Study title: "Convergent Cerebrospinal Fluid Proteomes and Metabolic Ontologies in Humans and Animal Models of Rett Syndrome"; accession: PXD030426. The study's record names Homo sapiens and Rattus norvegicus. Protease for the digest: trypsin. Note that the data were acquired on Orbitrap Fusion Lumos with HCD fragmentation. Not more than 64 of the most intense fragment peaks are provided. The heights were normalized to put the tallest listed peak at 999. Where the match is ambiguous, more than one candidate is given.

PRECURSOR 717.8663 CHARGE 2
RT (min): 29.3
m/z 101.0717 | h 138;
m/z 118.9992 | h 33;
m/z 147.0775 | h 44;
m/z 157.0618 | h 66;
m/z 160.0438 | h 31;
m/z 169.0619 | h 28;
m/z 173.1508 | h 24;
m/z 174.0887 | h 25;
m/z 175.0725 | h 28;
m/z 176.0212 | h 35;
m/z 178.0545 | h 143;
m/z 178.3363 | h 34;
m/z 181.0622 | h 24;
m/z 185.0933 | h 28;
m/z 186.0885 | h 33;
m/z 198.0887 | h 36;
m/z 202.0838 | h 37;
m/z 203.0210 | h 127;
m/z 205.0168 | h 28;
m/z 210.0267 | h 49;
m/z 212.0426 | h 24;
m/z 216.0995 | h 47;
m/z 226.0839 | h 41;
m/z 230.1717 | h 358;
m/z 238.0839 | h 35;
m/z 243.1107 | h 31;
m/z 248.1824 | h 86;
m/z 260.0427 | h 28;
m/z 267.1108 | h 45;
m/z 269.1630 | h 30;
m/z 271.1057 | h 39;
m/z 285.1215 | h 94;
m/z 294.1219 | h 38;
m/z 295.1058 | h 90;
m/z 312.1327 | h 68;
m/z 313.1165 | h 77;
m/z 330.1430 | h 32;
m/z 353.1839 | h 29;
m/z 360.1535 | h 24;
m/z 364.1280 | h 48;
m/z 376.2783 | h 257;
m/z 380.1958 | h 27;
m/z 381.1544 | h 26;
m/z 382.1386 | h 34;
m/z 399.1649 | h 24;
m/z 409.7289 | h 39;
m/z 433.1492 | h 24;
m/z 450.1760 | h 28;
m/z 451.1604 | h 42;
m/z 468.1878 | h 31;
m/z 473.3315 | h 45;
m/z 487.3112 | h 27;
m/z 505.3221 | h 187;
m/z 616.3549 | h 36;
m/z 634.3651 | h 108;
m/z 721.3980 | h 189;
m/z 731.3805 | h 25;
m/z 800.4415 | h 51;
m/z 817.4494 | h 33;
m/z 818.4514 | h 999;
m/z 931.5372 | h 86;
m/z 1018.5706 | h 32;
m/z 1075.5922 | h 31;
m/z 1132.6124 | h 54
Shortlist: {"SSQGGSLPSEEK(+229.16)": 0.99}
Formula: C56[13C]4H100N15[15N]O24
Monoisotopic mass: 1433.7201 Da
Error: -1.4 ppm
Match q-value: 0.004
Taxon: Homo sapiens
Measured neutral mass: 1433.718 Da
Stretches of unproven order: none
Annotation:
ion	m/z
y5	818.4514
tag ion	230.1717
y1	376.2783
y4	721.3980
y2	505.3221
immonium Q	101.0717
y3	634.3651
b3-H2O	285.1215
y6	931.5372
b2-H2O	157.0618
y9	1132.6124
y5-H2O	800.4415
internal SQ	216.0995
a2	147.0775
internal GGS	202.0838
internal SQ-H2O	198.0887
y3-H2O	616.3549
internal QG	186.0885
y7	1018.5706
internal SQGG	330.1430
y8	1075.5922
internal QGG	243.1107
internal PS	185.0933
b2	175.0725
y2-H2O	487.3112
b4	360.1535
b5-H2O	399.1649